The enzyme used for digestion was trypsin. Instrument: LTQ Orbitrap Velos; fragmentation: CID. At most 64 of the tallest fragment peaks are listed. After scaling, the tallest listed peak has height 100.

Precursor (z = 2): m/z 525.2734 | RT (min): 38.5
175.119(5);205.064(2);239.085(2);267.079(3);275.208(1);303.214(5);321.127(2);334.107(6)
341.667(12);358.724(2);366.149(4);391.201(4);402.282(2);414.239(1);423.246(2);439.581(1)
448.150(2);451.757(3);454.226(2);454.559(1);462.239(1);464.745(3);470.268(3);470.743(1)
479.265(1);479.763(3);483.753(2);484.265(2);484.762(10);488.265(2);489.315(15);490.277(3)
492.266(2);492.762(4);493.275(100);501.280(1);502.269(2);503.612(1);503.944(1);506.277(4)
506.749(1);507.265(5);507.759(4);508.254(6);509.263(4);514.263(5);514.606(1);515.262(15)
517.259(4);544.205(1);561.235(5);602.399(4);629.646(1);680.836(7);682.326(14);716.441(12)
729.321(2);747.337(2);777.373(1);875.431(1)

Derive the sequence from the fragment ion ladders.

Taking the precursor at m/z 525.2734 with its charge of 2+, we get a neutral mass of 1048.532 Da.

y ladder, read from the C-terminal end, beginning with water plus a proton (19.018):
y1 175.119: +156.101 = R
y2 303.214: +128.095 = K
y3 402.282: +99.068 = V
y4 489.315: +87.033 = S
y5 602.399: +113.084 = L/I
y6 716.441: +114.042 = N
Going from the last y ion to the whole peptide (MH+): 333.10 = a gap (could be M(+15.99) + W, in either order)

b-ion ladder, read starting at the N-terminus, from a single proton (1.007):
b2 205.064: +204.057 = a gap (could be C + T, or G + M(+15.99), in either order)
b3 334.107: +129.043 = E
b4 448.150: +114.043 = N
b5 561.235: +113.085 = L/I
b7 747.337: +186.102 = a gap (could be S + V, in either order)
b8 875.431: +128.094 = K
How far from the last b ion to MH+ minus water? 156.10 = R

Together the steps give [gap 204.057]ENLSVKR, with each open stretch written as its mass. Each L may be isoleucine.

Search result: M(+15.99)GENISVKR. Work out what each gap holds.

Gap 204.057 -> M(+15.99)G (204.057)
The peptide's calculated mass is 1048.534 Da.

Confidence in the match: 99%
Peak identities:
mz,ion
175.119,y1
205.064,b2
303.214,y2
334.107,b3
358.724,y6++
402.282,y3
414.239,y7-H2O++
423.246,y7++
448.150,b4
451.757,y8++
489.315,y4
493.275,prec-CH4SO++
544.205,b5-NH3
561.235,b5
602.399,y5
716.441,y6
729.321,b7-H2O
747.337,b7
875.431,b8